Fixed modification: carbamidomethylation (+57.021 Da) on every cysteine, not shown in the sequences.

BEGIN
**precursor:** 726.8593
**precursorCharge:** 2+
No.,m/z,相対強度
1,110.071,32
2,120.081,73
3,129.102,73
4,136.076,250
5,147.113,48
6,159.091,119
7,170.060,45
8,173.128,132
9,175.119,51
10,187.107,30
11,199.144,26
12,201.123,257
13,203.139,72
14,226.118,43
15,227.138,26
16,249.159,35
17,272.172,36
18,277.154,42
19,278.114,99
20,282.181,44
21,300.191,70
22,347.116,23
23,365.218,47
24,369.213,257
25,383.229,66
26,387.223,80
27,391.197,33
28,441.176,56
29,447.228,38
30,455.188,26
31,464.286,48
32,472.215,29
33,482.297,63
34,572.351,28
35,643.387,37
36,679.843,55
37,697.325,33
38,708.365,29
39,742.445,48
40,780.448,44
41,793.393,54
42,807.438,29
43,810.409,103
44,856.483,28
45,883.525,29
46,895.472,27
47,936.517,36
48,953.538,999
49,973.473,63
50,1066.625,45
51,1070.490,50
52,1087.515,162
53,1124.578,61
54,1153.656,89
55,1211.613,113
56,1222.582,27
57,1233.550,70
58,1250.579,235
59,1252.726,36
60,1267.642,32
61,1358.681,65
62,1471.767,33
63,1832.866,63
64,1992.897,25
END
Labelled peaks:
y2 +LA: 203.139
b4: 472.215
b6 +PQ: 697.325
b7 +I: 810.409
b8 +Y: 973.473
b9 +N: 1087.515
b10 +Y: 1250.579
b2-H2O: 226.118
b4-NH3: 455.188
b9-NH3: 1070.490
b10-NH3: 1233.550
a10: 1222.582
int(IYN): 391.197
int(YNY): 441.176
immonium Y: 136.076
Putative peptide: DKNNPQIYNYLA [99%]
Monoisotopic mass: 1451.7045 Da
Matched intensity: 24%
Backbone bonds with an ion: 6 of 11
Stretches of unproven order: D1-N4, P5-Q6, L11-A12

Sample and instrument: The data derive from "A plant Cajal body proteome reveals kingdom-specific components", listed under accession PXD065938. Source species: Nicotiana benthamiana. Sample conditions: material: leaf nuclear fractions and isolated Cajal bodies; extract: fluorescence-activated sorted nuclei and particles, crosslink reversed; method: label-free, Orbitrap Exploris 480, top20 HCD; pooled peak list. Protein digestion was performed with trypsin. Peaks come from MaxQuant's processed lists, in which most multiply charged fragments are given as 1+.